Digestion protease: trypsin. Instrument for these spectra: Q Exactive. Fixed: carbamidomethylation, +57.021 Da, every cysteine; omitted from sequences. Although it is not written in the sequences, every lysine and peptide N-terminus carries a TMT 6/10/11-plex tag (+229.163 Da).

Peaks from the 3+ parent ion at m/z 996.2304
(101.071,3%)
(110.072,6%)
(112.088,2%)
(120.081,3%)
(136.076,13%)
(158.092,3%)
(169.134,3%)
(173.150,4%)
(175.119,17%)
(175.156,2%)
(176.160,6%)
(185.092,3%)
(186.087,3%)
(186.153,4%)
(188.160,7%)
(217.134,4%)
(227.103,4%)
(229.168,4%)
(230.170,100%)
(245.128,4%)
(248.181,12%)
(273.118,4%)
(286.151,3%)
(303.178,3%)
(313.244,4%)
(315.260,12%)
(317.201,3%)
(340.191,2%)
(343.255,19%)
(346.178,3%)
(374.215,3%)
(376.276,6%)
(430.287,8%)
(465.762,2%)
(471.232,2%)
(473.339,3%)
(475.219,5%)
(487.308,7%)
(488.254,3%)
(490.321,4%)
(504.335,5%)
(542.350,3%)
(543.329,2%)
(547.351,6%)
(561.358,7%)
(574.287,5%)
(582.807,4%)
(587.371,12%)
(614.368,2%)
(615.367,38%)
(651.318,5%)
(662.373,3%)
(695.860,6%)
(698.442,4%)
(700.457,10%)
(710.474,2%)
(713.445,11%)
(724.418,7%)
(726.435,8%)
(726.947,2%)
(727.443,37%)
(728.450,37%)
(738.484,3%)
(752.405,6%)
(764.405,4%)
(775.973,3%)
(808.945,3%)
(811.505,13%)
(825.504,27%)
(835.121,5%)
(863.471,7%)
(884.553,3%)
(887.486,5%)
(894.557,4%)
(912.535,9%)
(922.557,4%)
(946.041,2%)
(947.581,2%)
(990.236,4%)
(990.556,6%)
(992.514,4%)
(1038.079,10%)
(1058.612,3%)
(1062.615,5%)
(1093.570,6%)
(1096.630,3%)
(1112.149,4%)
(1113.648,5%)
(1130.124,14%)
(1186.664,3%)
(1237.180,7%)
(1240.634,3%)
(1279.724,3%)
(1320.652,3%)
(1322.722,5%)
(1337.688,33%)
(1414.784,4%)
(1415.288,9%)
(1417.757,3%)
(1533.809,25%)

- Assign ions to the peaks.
  101.071 is Q immonium, 112.088 is R-NH3 immonium, 120.081 is F immonium, 136.076 is Y immonium, 158.092 is y_1-NH3, 175.119 is y_1, 185.092 is internal-PS, 186.087 is internal-GQ, 217.134 is internal-PF-CO, 230.170 is whole tag, 245.128 is internal-PF, 273.118 is internal-SGQ, 286.151 is y_2-NH3, 303.178 is y_2, 315.260 is a_1, 343.255 is b_1, 346.178 is internal-PFT, 374.215 is y_3, 430.287 is b_2, 471.232 is y_4-NH3, 475.219 is internal-PFTE, 487.308 is b_3, 488.254 is y_4, 542.350 is internal-PSK, 574.287 is internal-PFTEV, 587.371 is a_4, 615.367 is b_4, 651.318 is y_5, 700.457 is a_5, 726.435 is internal-PSPSK, 727.443 is b_10 2+, 728.450 is b_5, 764.405 is y_6, 775.973 is b_11 2+, 825.504 is b_6, 863.471 is y_7, 912.535 is b_7, 946.041 is y_14 2+, 990.236 is precursor-H2O 3+, 990.556 is precursor-NH3 3+, 992.514 is y_8, 1038.079 is y_16 2+, 1062.615 is b_16 2+, 1093.570 is y_9, 1096.630 is b_9, 1112.149 is b_17 2+, 1130.124 is y_18 2+, 1186.664 is y_19 2+, 1240.634 is y_10, 1320.652 is y_11-NH3, 1322.722 is y_22 2+, 1337.688 is y_11, 1533.809 is y_13

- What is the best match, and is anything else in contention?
  LSGQLPSPSKPVPFTEVLYNAQR
P(correct): 0.99
Other candidates: none

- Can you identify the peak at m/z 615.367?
  Identity of m/z 615.367: b_4 - the first 4 residues (LSGQ), charge 1+.

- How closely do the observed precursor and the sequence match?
  The computed m/z is 996.2304; the error is therefore 0.0 ppm.

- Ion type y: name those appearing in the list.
  y1, y2, y3, y4, y5, y6, y7, y8, y9, y10, y11, y13, y14, y16, y18, y19 and y22.

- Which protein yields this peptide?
  Protein HP-20 homolog (Q2KIT0), residues 75 to 97.